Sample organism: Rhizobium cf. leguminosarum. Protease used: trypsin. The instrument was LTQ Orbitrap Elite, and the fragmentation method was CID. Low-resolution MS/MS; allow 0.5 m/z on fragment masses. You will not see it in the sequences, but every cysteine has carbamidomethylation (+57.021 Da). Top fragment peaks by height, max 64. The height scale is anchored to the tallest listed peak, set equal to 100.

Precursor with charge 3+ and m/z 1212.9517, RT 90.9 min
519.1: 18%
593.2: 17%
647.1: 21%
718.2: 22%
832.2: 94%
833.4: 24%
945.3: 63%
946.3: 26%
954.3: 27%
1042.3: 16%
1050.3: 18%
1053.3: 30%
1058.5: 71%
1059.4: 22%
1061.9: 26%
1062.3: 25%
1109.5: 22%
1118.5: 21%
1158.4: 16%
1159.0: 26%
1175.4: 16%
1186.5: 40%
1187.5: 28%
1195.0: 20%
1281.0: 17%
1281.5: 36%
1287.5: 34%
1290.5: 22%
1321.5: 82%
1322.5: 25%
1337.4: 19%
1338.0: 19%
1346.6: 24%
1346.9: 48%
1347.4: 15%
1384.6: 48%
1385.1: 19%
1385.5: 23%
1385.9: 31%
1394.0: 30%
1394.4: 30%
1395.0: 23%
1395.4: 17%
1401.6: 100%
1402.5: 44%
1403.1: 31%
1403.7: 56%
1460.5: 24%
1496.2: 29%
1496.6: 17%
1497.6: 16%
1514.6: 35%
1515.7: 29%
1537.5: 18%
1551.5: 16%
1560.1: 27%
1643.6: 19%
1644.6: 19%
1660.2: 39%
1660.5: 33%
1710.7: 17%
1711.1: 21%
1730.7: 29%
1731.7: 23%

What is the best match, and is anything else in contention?
* GEHGLVEAGSGTLISEQQLSEINTQLINAQAETAK | firm, 99%

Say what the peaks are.
519.1 [y5], 593.2 [b6], 647.1 [y6], 718.2 [y7], 832.2 [y8], 945.3 [y9], 946.3 [y9 iso1], 954.3 [b19^2], 1058.5 [y10], 1059.4 [y10 iso1], 1061.9 [b21^2], 1109.5 [b22-18^2], 1118.5 [b22^2], 1159.0 [y21^2], 1175.4 [b23^2], 1186.5 [y11], 1187.5 [y11 iso1], 1281.0 [b25-18^2], 1287.5 [y12], 1290.5 [b25^2], 1321.5 [b14], 1322.5 [b14 iso1], 1346.9 [b26^2], 1385.1 [y26-18^2], 1394.0 [y26^2], 1401.6 [y13], 1402.5 [y13 iso1], 1403.7 [b27^2], 1460.5 [b28^2], 1496.2 [b29^2], 1514.6 [y14], 1515.7 [y14 iso1], 1537.5 [b16], 1560.1 [b30^2], 1643.6 [y15], 1644.6 [y15 iso1], 1660.2 [b32^2], 1710.7 [b33^2], 1730.7 [y16], 1731.7 [y16 iso1]

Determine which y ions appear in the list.
y5, y6, y7, y8, y9, y10, y11, y12, y13, y14, y15, y16, y21 and y26.